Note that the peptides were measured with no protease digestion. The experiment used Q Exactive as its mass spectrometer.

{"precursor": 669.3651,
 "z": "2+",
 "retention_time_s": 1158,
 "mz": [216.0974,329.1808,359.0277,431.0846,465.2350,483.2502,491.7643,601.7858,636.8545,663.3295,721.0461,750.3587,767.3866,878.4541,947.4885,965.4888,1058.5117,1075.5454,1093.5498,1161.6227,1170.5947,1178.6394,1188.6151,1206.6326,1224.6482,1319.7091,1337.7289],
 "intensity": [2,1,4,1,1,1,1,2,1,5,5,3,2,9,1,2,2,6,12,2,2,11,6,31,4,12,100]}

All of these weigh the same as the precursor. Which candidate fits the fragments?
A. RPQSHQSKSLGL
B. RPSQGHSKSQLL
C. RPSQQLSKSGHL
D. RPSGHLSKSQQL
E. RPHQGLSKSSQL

B, that is, RPSQGHSKSQLL.

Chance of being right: 99%
What each peak is: {"663.33": "b6", "750.36": "b7", "878.45": "b8", "965.49": "b9", "483.25": "b9²⁺", "1093.55": "b10", "1206.63": "b11", "947.49": "b9-H2O", "1075.55": "b10-H2O", "1188.62": "b11-H2O", "1178.64": "a11", "1337.73": "precursor", "329.18": "internal-SQL"}